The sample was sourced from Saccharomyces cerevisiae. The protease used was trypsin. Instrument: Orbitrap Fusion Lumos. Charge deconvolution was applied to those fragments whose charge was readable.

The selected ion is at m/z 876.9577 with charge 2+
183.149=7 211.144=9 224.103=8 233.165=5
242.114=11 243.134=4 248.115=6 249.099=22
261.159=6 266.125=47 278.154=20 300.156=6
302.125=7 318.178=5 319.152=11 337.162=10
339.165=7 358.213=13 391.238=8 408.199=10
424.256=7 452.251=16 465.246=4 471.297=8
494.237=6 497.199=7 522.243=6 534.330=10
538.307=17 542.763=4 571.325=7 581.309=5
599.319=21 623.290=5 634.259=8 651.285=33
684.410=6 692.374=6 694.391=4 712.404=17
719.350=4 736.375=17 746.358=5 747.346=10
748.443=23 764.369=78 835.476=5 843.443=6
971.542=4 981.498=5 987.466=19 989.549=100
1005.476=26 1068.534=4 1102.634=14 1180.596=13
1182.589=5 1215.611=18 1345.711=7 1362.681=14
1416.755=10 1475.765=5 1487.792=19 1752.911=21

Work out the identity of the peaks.
183.149 -> internal IP-CO, 211.144 -> internal IP, 224.103 -> internal PGS-H2O, 233.165 -> internal IF-CO, 242.114 -> internal PGS, 243.134 -> internal EI, 248.115 -> b2-H2O, 249.099 -> b2-NH3, 261.159 -> internal IF, 266.125 -> b2, 278.154 -> y2, 319.152 -> b3-H2O, 337.162 -> b3, 339.165 -> internal PGSP, 358.213 -> internal PIF, 391.238 -> y3, 408.199 -> b4, 452.251 -> internal PGSPI, 471.297 -> internal PIFI, 494.237 -> b10-H2O++, 522.243 -> b5, 538.307 -> y4, 542.763 -> b11-H2O++, 599.319 -> internal PGSPIF, 623.290 -> a6, 634.259 -> b6-NH3, 651.285 -> b6, 736.375 -> a7, 746.358 -> b7-H2O, 747.346 -> b7-NH3, 748.443 -> y6, 764.369 -> b7, 835.476 -> y7, 971.542 -> y9-H2O, 987.466 -> b10-H2O, 989.549 -> y9, 1005.476 -> b10, 1102.634 -> y10, 1215.611 -> b12, 1345.711 -> y12, 1362.681 -> b13, 1416.755 -> y13, 1475.765 -> b14, 1487.792 -> y14, 1752.911 -> p

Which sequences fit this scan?
HQAANEIPGSPIFIMK (firm, 99%)

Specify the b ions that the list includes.
b2, b3, b4, b5, b6, b7, b10, b12, b13 and b14.

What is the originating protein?
Acetyl-CoA carboxylase (ACC1, Q00955), residues 276 to 291.

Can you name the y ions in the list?
y2, y3, y4, y6, y7, y9, y10, y12, y13 and y14.